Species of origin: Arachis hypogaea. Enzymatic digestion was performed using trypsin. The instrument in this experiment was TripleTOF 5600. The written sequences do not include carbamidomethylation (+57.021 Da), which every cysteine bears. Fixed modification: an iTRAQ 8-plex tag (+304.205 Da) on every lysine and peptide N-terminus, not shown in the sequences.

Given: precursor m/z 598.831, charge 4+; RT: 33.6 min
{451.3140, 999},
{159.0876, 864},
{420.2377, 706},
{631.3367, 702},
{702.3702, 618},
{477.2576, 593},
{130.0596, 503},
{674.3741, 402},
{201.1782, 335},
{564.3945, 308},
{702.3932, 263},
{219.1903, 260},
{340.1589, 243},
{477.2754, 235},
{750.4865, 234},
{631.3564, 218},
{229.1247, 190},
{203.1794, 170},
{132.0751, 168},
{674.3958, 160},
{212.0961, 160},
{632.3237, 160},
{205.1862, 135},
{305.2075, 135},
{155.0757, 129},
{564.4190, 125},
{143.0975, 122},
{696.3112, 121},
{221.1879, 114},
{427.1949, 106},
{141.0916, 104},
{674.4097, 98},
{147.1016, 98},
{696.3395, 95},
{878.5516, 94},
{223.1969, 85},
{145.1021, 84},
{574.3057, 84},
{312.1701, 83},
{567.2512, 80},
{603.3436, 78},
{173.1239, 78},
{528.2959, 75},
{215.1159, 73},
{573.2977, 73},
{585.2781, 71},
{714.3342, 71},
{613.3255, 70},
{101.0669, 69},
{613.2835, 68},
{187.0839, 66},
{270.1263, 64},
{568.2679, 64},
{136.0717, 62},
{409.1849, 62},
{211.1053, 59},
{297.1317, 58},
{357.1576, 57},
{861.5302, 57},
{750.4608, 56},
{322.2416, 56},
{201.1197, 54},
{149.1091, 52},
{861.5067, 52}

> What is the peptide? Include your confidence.
DGPGAPGGQSWTVQWLK (confidence 0.99)

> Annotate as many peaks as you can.
451.3140 (y1) | 420.2377 (b1) | 631.3367 (b4) | 702.3702 (b5) | 477.2576 (b2) | 674.3741 (a5) | 564.3945 (y2) | 340.1589 (PGGQ internal) | 750.4865 (y3) | 427.1949 (PGGQS internal) | 878.5516 (y4) | 574.3057 (b3) | 613.3255 (b4-H2O) | 861.5067 (y4-NH3)

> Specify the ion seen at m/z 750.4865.
You are looking at y3 at m/z 750.4865, which corresponds to the last 3 residues (WLK), charge 1+.